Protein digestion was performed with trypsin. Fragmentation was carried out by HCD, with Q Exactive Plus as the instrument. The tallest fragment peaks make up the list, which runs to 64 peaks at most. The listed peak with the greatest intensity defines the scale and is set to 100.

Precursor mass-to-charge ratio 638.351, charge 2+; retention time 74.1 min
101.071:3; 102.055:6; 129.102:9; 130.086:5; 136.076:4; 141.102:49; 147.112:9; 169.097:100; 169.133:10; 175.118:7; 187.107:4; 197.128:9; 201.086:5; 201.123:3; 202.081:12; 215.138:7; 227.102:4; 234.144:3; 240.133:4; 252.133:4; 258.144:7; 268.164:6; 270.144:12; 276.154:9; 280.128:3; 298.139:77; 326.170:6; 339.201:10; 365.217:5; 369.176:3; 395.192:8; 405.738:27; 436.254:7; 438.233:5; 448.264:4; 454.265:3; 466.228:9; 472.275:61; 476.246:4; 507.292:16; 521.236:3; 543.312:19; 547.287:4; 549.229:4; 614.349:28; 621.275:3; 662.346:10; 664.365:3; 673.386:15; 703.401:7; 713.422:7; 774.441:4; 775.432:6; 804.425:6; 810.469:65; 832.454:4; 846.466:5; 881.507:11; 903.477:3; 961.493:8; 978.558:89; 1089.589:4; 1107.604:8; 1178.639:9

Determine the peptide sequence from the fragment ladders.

The precursor has m/z 638.351 and charge 2+, which gives a neutral mass of 1274.687 Da.

y series | from C-terminus | start H2O + H+ (19.018):
y1 147.112: +128.094 = K
y2 276.154: +129.042 = E
y4 472.275: +196.121 = maybe P + V; order not shown
y5 543.312: +71.037 = A
y6 614.349: +71.037 = A
y7 713.422: +99.073 = V
y8 810.469: +97.047 = P
y9 881.507: +71.038 = A
y10 978.558: +97.051 = P
y11 1107.604: +129.046 = E
y12 1178.639: +71.035 = A
What is left from the last y ion to MH+: 97.06 = P

The b ions, taken from the N-terminus, build up from a proton (1.007):
b2 169.097: +168.090 = maybe A + P; order not shown
b3 298.139: +129.042 = E
b4 395.192: +97.053 = P
b5 466.228: +71.036 = A
b7 662.346: +196.118 = maybe P + V; order not shown
b9 804.425: +142.079 = a mass that would fit A + A

Partial sequence: PAEPAPVAA<196.121>EK.

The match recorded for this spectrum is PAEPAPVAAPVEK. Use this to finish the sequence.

PV weighs 196.121, for the gap of 196.121.
Whole peptide: calculated 1274.687 Da, measured 1274.687.

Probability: 0.99
Assigned peaks: 102.055 imm(E), 129.102 y1-H2O, 130.086 y1-NH3, 141.102 a2, 147.112 y1, 169.097 b2, 169.133 internal-PV-CO, 197.128 internal-PV, 201.086 internal-AE, 227.102 internal-EP, 240.133 internal-AAP, 258.144 y2-H2O, 268.164 internal-APV, 270.144 a3, 276.154 y2, 280.128 b3-H2O, 298.139 b3, 326.170 internal-PVE, 339.201 internal-APVA, 365.217 internal-PAPV, 369.176 internal-AEPA, 395.192 b4, 405.738 y8++, 436.254 internal-PAPVA, 438.233 a5, 454.265 y4-H2O, 466.228 b5, 472.275 y4, 507.292 internal-PAPVAA, 543.312 y5, 614.349 y6, 662.346 b7, 713.422 y7, 804.425 b9, 810.469 y8, 881.507 y9, 978.558 y10, 1089.589 y11-H2O, 1107.604 y11, 1178.639 y12